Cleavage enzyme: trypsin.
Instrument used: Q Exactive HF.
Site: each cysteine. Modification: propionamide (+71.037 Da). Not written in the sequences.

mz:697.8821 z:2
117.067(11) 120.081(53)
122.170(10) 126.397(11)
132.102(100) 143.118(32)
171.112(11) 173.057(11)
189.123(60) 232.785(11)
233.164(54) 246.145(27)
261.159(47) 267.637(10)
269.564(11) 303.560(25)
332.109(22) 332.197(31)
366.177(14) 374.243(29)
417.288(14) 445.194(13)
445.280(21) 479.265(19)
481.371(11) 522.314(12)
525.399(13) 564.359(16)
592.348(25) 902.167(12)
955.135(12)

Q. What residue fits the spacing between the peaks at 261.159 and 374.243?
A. Taking the difference yields 113.084, in agreement with leucine or isoleucine (L/I), residue mass 113.084.

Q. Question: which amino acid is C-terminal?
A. L/I = leucine or isoleucine.

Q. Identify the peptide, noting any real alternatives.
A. FLLAFLTDDLGGL 99%

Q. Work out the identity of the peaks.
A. 120.081 F immonium, 132.102 y1+, 171.112 y2-H2O+, 189.123 y2+, 233.164 a2+, 246.145 y3+, 261.159 b2+, 332.109 internal-TDD, 332.197 internal-LAF, 374.243 b3+, 417.288 a4+, 445.194 internal-LTDD, 445.280 b4+, 592.348 b5+